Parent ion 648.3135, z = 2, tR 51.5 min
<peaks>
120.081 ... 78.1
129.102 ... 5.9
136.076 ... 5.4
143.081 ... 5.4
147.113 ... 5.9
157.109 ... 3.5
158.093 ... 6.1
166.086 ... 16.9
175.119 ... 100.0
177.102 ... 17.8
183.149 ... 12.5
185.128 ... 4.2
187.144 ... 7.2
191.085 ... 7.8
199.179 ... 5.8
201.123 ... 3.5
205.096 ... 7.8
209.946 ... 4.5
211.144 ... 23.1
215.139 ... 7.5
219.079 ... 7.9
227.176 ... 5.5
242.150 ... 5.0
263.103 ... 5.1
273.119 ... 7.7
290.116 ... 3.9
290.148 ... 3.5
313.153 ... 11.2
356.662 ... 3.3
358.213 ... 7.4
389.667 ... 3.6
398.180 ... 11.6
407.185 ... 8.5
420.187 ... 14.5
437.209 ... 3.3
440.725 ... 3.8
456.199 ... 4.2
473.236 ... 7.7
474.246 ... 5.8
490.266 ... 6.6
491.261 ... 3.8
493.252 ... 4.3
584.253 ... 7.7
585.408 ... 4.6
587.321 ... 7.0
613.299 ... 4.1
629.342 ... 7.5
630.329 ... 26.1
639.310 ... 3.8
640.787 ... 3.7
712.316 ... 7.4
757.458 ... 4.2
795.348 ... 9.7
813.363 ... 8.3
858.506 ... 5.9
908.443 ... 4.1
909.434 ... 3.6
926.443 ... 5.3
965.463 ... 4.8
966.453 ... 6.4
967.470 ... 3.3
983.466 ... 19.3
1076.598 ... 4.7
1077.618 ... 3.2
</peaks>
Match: HGFNQQTLGFF
Probability correct: 0.99
Chemical formula: C61H82N16O16
Calculated mass: 1294.6095 Da
Share of listed intensity explained: 33%
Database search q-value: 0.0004
Protein match: CAAX prenyl protease 1 homolog (ZMPSTE24, O75844)
Protein's organism: Homo sapiens
Assignments: imm F at 120.08; y1 at 166.09; y2 at 313.15; b6++ at 356.66; b7-H2O++ at 398.18; b7++ at 407.19; b4 at 456.20; b5 at 584.25; precursor-H2O++ at 639.31; b6 at 712.32; b7-H2O at 795.35; b7 at 813.36; b8-H2O at 908.44; b8 at 926.44; b9-H2O at 965.46; b9 at 983.47

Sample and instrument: organism=Homo sapiens. The sample: strain: HBMEC (human brain microvascular endothelial cells). The proteins underwent trypsin digestion. The fragmentation method was HCD, and the measurements were made on Q Exactive HF.